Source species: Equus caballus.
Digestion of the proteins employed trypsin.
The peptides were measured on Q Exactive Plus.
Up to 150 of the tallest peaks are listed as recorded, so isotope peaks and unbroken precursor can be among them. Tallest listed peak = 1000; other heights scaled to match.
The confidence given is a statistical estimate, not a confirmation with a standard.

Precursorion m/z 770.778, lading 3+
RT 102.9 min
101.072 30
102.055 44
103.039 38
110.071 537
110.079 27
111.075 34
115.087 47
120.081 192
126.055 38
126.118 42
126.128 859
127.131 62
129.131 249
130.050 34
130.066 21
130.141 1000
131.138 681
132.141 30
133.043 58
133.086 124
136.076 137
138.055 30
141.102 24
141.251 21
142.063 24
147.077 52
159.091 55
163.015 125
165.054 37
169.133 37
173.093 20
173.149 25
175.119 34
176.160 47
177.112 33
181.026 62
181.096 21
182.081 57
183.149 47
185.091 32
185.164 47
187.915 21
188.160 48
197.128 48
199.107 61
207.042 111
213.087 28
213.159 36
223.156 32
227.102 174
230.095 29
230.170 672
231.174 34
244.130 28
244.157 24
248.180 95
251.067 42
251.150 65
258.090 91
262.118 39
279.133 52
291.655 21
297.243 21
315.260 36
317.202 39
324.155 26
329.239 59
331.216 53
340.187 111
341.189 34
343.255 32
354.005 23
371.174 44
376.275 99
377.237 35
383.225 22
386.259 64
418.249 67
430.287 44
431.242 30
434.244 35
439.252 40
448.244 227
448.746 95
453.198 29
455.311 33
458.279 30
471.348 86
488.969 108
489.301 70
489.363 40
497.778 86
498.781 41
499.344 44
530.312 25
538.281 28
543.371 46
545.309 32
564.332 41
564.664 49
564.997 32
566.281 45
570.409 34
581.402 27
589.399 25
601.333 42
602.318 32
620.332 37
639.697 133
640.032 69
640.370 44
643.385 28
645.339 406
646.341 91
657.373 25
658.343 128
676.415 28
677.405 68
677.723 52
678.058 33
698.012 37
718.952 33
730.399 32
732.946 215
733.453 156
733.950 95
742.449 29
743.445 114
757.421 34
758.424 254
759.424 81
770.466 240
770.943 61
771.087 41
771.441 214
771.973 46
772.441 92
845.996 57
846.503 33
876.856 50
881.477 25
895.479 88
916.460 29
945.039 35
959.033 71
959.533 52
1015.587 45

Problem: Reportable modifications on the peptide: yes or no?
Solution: Yes - a TMT 6/10/11-plex tag on the N-terminus and a TMT 6/10/11-plex tag on K9.

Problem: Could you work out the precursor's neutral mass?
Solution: Computed: 2309.312 Da. Method: (m/z − 1.00728) × 3.

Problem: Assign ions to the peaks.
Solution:
mz,ion
102.055,imm E
110.071,imm H
111.075,imm H M+1
126.118,tag reporter
126.128,tag reporter
127.131,tag reporter
129.131,tag reporter
130.141,tag reporter
131.138,tag reporter
132.141,tag reporter M+1
136.076,imm Y
182.081,y1
230.170,intact tag
231.174,intact tag M+1
317.202,b1
324.155,PEP internal
340.187,PEL internal
341.189,PEL internal M+1
431.242,b2
439.252,PELV internal
448.244,b6(2+)
448.746,b6(2+) M+1
453.198,PEPE internal
497.778,b7(2+)
530.312,b3
545.309,b8-H2O(2+)
566.281,PEPEL internal
602.318,y5-H2O
620.332,y5
645.339,b4
646.341,b4 M+1
732.946,b9(2+)
733.453,b9(2+) M+1
733.950,b9(2+) M+2
758.424,b5
759.424,b5 M+1
845.996,b11(2+)
846.503,b11(2+) M+1
895.479,b6
959.033,b13(2+)
959.533,b13(2+) M+1
1015.587,b14(2+)

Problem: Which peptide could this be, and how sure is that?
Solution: [TMT6plex]-SNVDLHVLK[TMT6plex]PEPELVY - near certain, 99%

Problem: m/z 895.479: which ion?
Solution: The signal at m/z 895.479 is annotated b6: the first 6 residues (SNVDLH), charge 1+.

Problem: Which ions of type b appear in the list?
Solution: b1, b2, b3, b4, b5, b6, b7, b9, b11, b13 and b14.

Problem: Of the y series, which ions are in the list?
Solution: y1 and y5.